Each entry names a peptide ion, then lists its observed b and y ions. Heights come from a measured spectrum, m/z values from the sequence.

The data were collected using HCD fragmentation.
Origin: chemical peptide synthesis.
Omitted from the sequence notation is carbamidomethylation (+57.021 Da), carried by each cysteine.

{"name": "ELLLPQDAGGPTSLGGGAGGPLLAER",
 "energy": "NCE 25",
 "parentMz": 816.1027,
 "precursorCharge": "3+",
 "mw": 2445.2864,
 "mz": [812.462,356.218,1054.564,989.503,469.302,755.441,997.543,698.420,243.134,375.199,940.521,883.500,527.786,880.477,488.283,499.275,994.520,175.119,304.162,349.713,726.894,1279.653,470.764,584.328,783.915,1046.045,937.499,1192.621,694.413,809.440,1167.648,1392.737,442.253,627.844,819.434,1449.758,378.224,406.735,601.367,876.947,1254.680,566.355,1506.780,1748.881],
 "rel_int": [100,78,74,58,51,35,32,31,26,22,21,20,11,11,9,8,8,7,7,7,7,7,6,6,6,6,5,5,4,4,4,4,3,3,3,3,2,2,2,2,2,1,1,1],
 "ann": ["y8","b3","y12","y22^2","b4","y7","y11","y6","b2","y3","y10","y9","y12^2","b8","y4","y11^2","b10","y1","y2","y6^2","y16^2","b13","y10^2","y13^2","y18^2","y23^2","b9","b12","b6","b7","y13","b14","y9^2","y14^2","y19^2","b15","y7^2","y8^2","y5","y20^2","y14","b5","b16","b20"]}

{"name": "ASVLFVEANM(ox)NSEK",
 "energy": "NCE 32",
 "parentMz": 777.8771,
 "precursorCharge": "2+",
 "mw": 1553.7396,
 "mz": [938.388,1037.457,1184.525,258.145,809.346,371.229,738.309,477.230,1297.609,518.297,624.266,159.076,363.187,147.113,276.155,519.232,617.366],
 "rel_int": [100,96,88,75,67,44,35,25,21,15,15,12,12,8,4,4,4],
 "ann": ["y8","y9","y10","b3","y7","b4","y6","y4","y11","b5","y5","b2","y3","y1","y2","y9^2","b6"]}

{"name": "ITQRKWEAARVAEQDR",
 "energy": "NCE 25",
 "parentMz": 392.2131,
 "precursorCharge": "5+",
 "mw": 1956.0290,
 "mz": [470.937,513.951,290.146,508.268,175.119,572.789,499.299,472.749,418.204,407.240,538.953,447.258,215.139,437.230,581.640,414.235,665.829],
 "rel_int": [100,79,67,67,51,51,46,36,28,26,26,21,18,15,15,10,10],
 "ann": ["b12^3","b13^3","y2","y9^2","y1","y10^2","b4","y8^2","y3","b6^2","y13^3","b11^3","b2","y7^2","y14^3","b10^3","y11^2"]}

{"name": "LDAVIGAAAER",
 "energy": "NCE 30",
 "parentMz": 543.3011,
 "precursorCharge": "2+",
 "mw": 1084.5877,
 "mz": [574.294,687.378,300.155,229.118,399.224,857.484,786.447,175.119,517.273,446.236,972.511,375.199,344.193,304.162,512.308,569.329],
 "rel_int": [100,96,64,34,27,17,16,14,11,8,8,4,3,2,2,1],
 "ann": ["y6","y7","b3","b2","b4","y9","y8","y1","y5","y4","y10","y3","y7^2","y2","b5","b6"]}

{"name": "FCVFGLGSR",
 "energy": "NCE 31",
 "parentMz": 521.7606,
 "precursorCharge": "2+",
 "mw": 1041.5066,
 "mz": [735.415,636.346,308.106,489.278,895.445,407.175,319.172,432.257,448.226,175.119],
 "rel_int": [100,93,50,35,16,12,9,5,4,3],
 "ann": ["y7","y6","b2","y5","y8","b3","y3","y4","y8^2","y1"]}

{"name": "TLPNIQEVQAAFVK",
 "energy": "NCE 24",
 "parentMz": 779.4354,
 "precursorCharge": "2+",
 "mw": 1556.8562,
 "mz": [672.370,1019.552,1343.732,215.139,891.493,393.250,663.382,762.451,1132.636,246.181,535.324,539.319],
 "rel_int": [100,5,4,3,3,2,2,2,2,1,1,1],
 "ann": ["y12^2","y9","y12","b2","y8","y3","y6","y7","y10","y2","y5","b5"]}

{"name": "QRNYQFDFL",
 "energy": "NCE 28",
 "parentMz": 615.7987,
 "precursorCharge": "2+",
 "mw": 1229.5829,
 "mz": [952.427,690.332,279.170,476.717,837.400,1099.496,562.273,132.102,345.670,285.167,419.204,550.251,394.197],
 "rel_int": [100,49,41,30,22,16,13,12,10,4,4,4,1],
 "ann": ["b7","b5","y2","b7^2","b6","b8","b4","y1","b5^2","b2","b6^2","b8^2","y3"]}

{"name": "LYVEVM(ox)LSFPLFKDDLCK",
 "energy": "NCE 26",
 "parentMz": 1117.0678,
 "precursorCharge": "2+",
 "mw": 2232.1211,
 "mz": [1135.582,929.460,978.994,1282.650,1369.682,277.155,307.143,505.266,751.370,864.454,864.939],
 "rel_int": [100,40,40,40,40,20,20,20,20,20,20],
 "ann": ["y9","y15^2","y16^2","y10","y11","b2","y2","b4","b6","b7","y14^2"]}

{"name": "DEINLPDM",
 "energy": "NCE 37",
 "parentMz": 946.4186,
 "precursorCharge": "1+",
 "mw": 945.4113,
 "mz": [245.077,362.138,358.161,265.085,472.204,585.288,475.222,150.058],
 "rel_int": [100,33,27,11,10,7,3,2],
 "ann": ["b2","y3","b3","y2","b4","b5","y4","y1"]}

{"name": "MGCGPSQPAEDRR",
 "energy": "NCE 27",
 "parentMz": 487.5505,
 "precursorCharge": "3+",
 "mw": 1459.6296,
 "mz": [665.302,556.776,636.791,528.265,349.100,189.069,331.220,372.193,166.114,479.739,175.119,406.121,436.223,743.379],
 "rel_int": [100,67,39,30,9,8,7,4,3,2,1,1,1,1],
 "ann": ["y12^2","y10^2","y11^2","y9^2","b3","b2","y2","y6^2","y2^2","y8^2","y1","b4","y7^2","y6"]}